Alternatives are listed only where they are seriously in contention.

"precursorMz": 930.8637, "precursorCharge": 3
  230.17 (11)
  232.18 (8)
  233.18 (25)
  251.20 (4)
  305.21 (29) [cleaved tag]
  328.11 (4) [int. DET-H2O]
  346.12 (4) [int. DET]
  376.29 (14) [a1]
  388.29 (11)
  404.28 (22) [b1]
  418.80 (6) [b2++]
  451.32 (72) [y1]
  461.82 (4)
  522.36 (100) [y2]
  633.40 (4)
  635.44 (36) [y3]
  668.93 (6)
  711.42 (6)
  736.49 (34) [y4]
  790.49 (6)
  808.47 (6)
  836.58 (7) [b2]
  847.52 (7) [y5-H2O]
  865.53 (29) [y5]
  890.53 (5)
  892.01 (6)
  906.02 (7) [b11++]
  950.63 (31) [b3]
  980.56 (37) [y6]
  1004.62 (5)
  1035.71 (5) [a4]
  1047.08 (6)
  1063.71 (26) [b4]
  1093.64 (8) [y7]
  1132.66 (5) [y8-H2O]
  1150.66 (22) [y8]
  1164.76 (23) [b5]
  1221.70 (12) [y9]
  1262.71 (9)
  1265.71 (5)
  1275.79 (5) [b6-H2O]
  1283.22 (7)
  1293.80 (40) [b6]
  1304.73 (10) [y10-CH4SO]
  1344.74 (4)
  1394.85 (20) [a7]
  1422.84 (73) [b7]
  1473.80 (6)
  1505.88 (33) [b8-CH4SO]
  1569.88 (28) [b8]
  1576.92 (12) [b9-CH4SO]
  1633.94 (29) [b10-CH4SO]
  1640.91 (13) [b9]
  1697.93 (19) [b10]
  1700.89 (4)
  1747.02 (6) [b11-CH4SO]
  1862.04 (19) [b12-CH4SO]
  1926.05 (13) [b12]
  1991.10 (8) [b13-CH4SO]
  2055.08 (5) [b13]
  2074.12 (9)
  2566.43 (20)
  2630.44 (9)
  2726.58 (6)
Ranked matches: {"[TMTpro]-VK[TMTpro]NLTEEM[Oxidation]AGLDETIAK[TMTpro]": "99%"}
Mods: a TMTpro tag on the N-terminus, a TMTpro tag on K2, oxidation on M8 and a TMTpro tag on K17; Elemental formula: C103[13C]21H211N23[15N]6O39S; Monoisotopic mass: 2789.5666 Da; Intensity explained: 82%; Bonds covered: 16 of 16; Observed mass: 2789.569 Da

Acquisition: Sample species: Mus musculus. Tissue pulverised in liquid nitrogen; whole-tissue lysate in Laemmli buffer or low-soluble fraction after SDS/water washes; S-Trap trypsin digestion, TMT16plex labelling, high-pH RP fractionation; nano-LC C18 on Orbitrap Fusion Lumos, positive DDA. Sample conditions: strain: C57BL/6J; genotype: wild type; mixed in run: ages 6, 15, 24 and 30 months. Cleavage enzyme: trypsin. Instrument | Orbitrap Fusion Lumos.